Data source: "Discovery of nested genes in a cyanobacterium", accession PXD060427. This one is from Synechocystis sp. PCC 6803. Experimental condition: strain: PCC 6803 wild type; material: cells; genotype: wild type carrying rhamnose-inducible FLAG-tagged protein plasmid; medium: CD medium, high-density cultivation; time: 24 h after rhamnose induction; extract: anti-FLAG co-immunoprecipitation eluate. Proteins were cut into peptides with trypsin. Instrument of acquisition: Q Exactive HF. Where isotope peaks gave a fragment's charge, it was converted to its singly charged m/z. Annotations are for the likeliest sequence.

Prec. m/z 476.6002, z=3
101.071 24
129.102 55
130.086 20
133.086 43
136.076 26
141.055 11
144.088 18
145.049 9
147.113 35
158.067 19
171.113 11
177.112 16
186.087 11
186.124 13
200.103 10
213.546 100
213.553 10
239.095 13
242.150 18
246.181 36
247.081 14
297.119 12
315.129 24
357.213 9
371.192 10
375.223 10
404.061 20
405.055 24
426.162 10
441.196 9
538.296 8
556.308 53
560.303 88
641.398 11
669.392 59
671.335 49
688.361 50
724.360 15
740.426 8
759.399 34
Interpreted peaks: y1 +K (147.113), y2 +V (246.181), y3 +E (375.223), y5 +GQ (560.303), y6 +Q (688.361), y7 +A (759.399), b2 +GK (186.124), b6 (556.308), b7 +L (669.392), b8 +A (740.426), y1-18 (129.102), y1-17 (130.086), y3-18 (357.213), y6-17 (671.335), b6-18 (538.296), a7 (641.398), int. GL (171.113), int. QG (186.087), int. AQ (200.103), int. AGL (242.150), int. GQE-18 (297.119), int. GQE (315.129), int. LEAG (371.192), imm. Q (101.071)
Hits:
1. GKLEAGLAQGQEVK, 99%
Calculated mass: 1426.7780 Da; Precursor error: +0.5 ppm; Share of listed intensity explained: 65%; Cleavages seen: 8 of 13; Protein match: Sll0872 protein (sll0872, P73565); Precursor neutral mass: 1426.779 Da; Order not shown by the fragments: G1-K2, L3-G6, G10-Q11